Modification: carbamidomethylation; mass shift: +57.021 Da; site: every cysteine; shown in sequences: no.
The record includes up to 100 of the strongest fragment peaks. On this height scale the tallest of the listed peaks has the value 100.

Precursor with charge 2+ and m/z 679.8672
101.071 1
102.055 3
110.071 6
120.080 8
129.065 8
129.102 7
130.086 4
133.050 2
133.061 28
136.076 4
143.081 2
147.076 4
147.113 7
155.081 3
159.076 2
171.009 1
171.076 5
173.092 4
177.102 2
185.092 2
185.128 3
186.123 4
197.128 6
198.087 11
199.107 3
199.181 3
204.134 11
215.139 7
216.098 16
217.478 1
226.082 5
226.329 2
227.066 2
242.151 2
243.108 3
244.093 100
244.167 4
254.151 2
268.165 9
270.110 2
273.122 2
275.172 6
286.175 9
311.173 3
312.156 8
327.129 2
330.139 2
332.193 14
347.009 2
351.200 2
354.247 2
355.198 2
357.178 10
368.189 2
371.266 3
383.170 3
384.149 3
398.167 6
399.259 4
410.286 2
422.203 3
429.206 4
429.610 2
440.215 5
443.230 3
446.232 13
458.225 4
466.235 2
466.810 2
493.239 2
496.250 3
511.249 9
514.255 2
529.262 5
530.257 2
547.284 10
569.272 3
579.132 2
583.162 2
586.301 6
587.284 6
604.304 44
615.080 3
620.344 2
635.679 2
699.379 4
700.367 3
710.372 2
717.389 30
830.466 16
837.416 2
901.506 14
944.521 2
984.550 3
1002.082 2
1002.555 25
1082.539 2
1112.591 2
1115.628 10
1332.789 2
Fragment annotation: y1 = 147.113, y2 = 204.134, y3 = 275.172, y4 = 332.193, y5 = 446.232, y6 = 547.284, y7 = 604.304, y8 = 717.389, y9 = 830.466, y10 = 901.506, y11 = 1002.555, b2 = 244.093, b3 = 357.178, b4 = 458.225, b5 = 529.262, y1-H2O = 129.102, y1-NH3 = 130.086, y2-H2O = 186.123, y5-NH3 = 429.206, y6-NH3 = 530.257, y7-H2O = 586.301, y7-NH3 = 587.284, y8-H2O = 699.379, y8-NH3 = 700.367, y11-H2O = 984.550, b2-H2O = 226.082, b2-NH3 = 227.066, b4-H2O = 440.215, b5-H2O = 511.249, a2 = 216.098, int GA = 129.065, int TA-H2O = 155.081, int GT = 159.076, int TA = 173.092, int AL = 185.128, int IT-H2O = 197.128, int IT = 215.139, int QI = 242.151, int NGA = 243.108, int ITA-H2O = 268.165, int ITA = 286.175, int GTNG = 330.139, int ITAL = 399.259, Imm-Q = 101.071
Plausible peptides:
* DQITALLGTNGAGK (confident, 99%)
Chemical formula: C57H99N17O21
Matched intensity: 69%
Residues whose order the peaks leave open: D1-Q2

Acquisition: Experimental condition: run type: standard. Which fragmentation method? HCD. Origin: chemical peptide synthesis.